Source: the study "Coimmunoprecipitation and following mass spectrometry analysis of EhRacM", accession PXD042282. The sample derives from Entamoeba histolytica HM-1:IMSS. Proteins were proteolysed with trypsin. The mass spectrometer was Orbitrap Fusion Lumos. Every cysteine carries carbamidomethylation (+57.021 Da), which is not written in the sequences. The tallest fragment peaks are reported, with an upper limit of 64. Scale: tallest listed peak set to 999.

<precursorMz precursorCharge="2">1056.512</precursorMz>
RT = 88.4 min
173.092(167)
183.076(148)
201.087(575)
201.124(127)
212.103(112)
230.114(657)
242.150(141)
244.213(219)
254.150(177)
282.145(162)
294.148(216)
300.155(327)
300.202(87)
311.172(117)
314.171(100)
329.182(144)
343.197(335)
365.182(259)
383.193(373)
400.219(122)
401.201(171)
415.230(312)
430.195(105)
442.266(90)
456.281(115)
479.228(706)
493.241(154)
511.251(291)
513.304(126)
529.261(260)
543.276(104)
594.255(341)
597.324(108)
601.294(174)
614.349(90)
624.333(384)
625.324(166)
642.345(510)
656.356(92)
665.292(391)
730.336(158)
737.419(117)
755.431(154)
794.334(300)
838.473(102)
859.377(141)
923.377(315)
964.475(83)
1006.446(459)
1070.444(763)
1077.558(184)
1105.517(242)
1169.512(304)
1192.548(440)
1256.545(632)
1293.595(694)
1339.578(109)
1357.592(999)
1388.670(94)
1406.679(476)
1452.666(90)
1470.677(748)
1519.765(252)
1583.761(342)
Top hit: EAVTQLLTSVFEEADGQM(+15.99)K, 99%
Modifications: oxidation on M18 | Elemental formula: C90H146N22O34S | Calculated mass: 2111.0093 Da | Explained intensity: 89% | Backbone bonds with an ion: 15 of 18 | Protein match: Variant sh3 domain containing protein (EHI_110690, C4LUB6) | Location: 68-86 | Neutral mass: 2111.009 Da | Residues whose order the peaks leave open: E1-A2, G16-Q17, M18-K19
Ion assignments:
173.092 → a(2)
183.076 → b(2)-H2O
201.087 → b(2)
201.124 → int VT
212.103 → int TQ-H2O
230.114 → int TQ
242.150 → int QL
282.145 → b(3)-H2O
294.148 → y(2)
300.155 → b(3)
311.172 → int VTQ-H2O
329.182 → int VTQ
343.197 → int TQL
383.193 → b(4)-H2O
400.219 → int AVTQ
401.201 → b(4)
415.230 → y(4)-CH4SO
442.266 → int VTQL
456.281 → int TQLL
479.228 → y(4)
511.251 → b(5)-H2O
529.261 → b(5)
594.255 → y(5)
601.294 → y(6)-CH4SO
614.349 → a(6)
624.333 → b(6)-H2O
625.324 → b(6)-NH3
642.345 → b(6)
665.292 → y(6)
730.336 → y(7)-CH4SO
737.419 → b(7)-H2O
755.431 → b(7)
794.334 → y(7)
838.473 → b(8)-H2O
859.377 → y(8)-CH4SO
923.377 → y(8)
1006.446 → y(9)-CH4SO
1070.444 → y(9)
1105.517 → y(10)-CH4SO
1169.512 → y(10)
1192.548 → y(11)-CH4SO
1256.545 → y(11)
1293.595 → y(12)-CH4SO
1339.578 → y(12)-H2O
1357.592 → y(12)
1406.679 → y(13)-CH4SO
1452.666 → y(13)-H2O
1470.677 → y(13)
1519.765 → y(14)-CH4SO
1583.761 → y(14)